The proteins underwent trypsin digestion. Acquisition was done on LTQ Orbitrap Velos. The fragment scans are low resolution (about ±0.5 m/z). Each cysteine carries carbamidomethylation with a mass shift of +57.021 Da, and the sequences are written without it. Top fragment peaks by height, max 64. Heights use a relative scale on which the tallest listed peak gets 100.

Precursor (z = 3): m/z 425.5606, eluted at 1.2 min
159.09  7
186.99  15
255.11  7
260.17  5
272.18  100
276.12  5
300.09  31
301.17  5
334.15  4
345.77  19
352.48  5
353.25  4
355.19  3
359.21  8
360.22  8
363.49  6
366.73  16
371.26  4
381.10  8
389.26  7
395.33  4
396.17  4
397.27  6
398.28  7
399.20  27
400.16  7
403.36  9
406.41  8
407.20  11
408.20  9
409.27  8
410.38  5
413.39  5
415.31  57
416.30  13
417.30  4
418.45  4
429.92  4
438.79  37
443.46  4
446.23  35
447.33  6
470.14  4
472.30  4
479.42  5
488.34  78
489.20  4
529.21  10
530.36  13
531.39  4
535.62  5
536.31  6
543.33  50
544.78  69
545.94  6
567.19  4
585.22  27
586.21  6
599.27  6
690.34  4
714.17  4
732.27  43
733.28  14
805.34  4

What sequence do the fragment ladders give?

The uncharged mass of the precursor at m/z 425.5606 (3+) is 1273.660 Da.

We read the y series from the C-terminus, starting from water plus a proton (19.018):
y2 276.12: +257.10 = a gap that fits A + W, or C(+57.02) + P, or E + K/Q, or R + T (order open)
y3 389.26: +113.14 = L/I
y4 446.23: +56.97 = G
y5 543.33: +97.10 = P
y6 690.34: +147.01 = F
y7 805.34: +115.00 = D
Remaining mass between the last y ion and MH+: 469.33 = unidentified residues

From a start of one proton (1.007), the b ions read from the N-terminal end:
b? 186.99: +185.98 = a gap that fits W, or A + D, or E + G, or S + V (order open)
b? 300.09: +113.10 = L/I
b? 399.20: +99.11 = V
b? 470.14: +70.94 = A
b? 585.22: +115.08 = D
b? 732.27: +147.05 = F

Reading, N- to C-terminus: {185.98}LVADFPGL{257.10} (unresolved stretches are given as masses). Each L may be isoleucine.

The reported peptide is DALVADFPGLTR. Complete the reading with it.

DA accounts for the 185.98 gap (calc. 186.064).
TR accounts for the 257.10 gap (calc. 257.149).
Its calculated mass is 1273.667 Da, and the precursor gives 1273.660.

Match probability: 99%
Peak identities: 159.09 (a2), 186.99 (b2), 272.18 (a3 or y5²⁺), 276.12 (y2), 300.09 (b3), 345.77 (y6²⁺), 366.73 (b7²⁺), 389.26 (y3), 399.20 (b4), 400.16 (b4 isotope), 403.36 (y7²⁺), 415.31 (b8²⁺), 438.79 (y8²⁺), 446.23 (y4), 447.33 (y4 isotope), 470.14 (b5), 488.34 (y9²⁺), 543.33 (y5), 544.78 (y10²⁺), 567.19 (b6-H2O), 585.22 (b6), 586.21 (b6 isotope), 690.34 (y6), 732.27 (b7), 733.28 (b7 isotope), 805.34 (y7)